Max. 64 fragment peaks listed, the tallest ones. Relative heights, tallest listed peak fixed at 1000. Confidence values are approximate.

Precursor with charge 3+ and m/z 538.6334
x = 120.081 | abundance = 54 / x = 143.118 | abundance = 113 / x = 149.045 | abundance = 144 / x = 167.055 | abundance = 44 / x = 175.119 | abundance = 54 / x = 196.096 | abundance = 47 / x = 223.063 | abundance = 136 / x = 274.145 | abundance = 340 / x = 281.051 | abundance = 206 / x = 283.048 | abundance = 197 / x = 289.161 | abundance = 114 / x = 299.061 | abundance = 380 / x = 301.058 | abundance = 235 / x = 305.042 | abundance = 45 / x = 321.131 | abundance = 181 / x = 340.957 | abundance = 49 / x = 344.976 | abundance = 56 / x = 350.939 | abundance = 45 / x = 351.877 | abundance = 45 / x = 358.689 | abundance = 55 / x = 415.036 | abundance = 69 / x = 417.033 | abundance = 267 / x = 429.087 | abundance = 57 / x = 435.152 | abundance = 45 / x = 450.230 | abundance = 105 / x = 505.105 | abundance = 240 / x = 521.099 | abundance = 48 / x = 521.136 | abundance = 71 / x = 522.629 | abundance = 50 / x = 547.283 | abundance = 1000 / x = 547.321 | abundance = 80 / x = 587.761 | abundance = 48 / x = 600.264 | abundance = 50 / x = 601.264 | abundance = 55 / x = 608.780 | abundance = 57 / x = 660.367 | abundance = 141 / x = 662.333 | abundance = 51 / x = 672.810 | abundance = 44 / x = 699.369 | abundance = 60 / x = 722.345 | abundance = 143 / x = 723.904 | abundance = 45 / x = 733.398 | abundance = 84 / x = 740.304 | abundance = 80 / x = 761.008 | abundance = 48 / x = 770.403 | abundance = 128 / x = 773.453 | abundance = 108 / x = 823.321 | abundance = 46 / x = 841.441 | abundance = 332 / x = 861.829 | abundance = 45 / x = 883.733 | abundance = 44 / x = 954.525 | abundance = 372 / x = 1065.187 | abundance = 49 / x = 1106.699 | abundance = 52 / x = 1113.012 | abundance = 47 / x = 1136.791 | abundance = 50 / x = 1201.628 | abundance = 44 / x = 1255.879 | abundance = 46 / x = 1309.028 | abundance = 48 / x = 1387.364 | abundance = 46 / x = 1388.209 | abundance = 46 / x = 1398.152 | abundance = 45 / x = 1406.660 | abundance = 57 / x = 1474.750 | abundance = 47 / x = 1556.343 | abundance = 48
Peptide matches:
1) KLDNLDAAILPSSTR - 99%
Molecular formula: C69H120N20O24
Error: -0.0 ppm
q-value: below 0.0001
Precursor neutral mass: 1612.878 Da
Order taken from the database: K1-D6, S12-T14
Fragment matches: y5+ = 547.28; b9+ = 954.53; y5++ = 274.15; b8+ = 841.44; y6+ = 660.37; b7+ = 770.40; y7+ = 773.45; y4+ = 450.23; b6+ = 699.37; y1+ = 175.12

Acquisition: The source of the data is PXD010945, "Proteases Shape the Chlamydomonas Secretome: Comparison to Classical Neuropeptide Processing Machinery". This sample is of Chlamydomonas reinhardtii origin. Conditions of this sample: material: soluble secretome of mating gametes; extract: SDS-PAGE gel slice, tryptic digest. Enzymatic digestion was performed using trypsin. Instrument | Orbitrap Fusion.